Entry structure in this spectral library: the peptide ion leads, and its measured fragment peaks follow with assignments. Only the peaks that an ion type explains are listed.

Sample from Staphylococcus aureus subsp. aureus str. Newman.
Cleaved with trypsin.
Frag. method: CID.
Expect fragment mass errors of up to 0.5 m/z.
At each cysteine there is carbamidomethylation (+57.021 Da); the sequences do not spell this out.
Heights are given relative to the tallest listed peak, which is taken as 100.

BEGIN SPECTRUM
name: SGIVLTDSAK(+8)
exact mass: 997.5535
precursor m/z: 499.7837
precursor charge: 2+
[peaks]
226.24/2 "y2",258.12/26 "b3",313.22/3 "y3",329.24/9 "a4",357.25/25 "b4",427.92/28 "y8^2",
452.33/4 "b5-18",470.35/24 "b5",471.32/2 "b5 iso1",490.59/77 "p-18^2",529.34/44 "y5",571.41/8 "b6",
642.44/88 "y6",643.39/8 "y6 iso1",723.51/3 "y7-18",741.51/100 "y7",742.50/5 "y7 iso1",854.60/5 "y8"
END SPECTRUM
Reliability: near certain

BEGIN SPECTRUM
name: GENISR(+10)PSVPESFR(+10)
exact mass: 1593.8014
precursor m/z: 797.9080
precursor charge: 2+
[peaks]
301.10/3 "b3",314.22/3 "y2-18",386.26/3 "a4",401.24/2 "y3-18",419.30/28 "y3",501.27/3 "b5",
645.35/27 "y5",646.27/4 "y5 iso1",649.39/3 "b6-18",667.38/27 "b6",668.38/4 "b6 iso1",704.94/100 "y12^2",
788.70/79 "p-18^2",922.59/20 "a9",928.52/88 "y8",929.63/22 "y8 iso1",932.47/4 "b9-18",950.54/32 "b9",
951.57/9 "b9 iso1",1148.61/7 "a11",1158.65/4 "b11-18",1163.60/21 "y10-18",1176.66/32 "b11",1177.59/11 "b11 iso1",
1263.79/5 "b12",1382.71/7 "a13",1410.80/8 "b13",1411.73/4 "b13 iso1"
END SPECTRUM
Reliability: near certain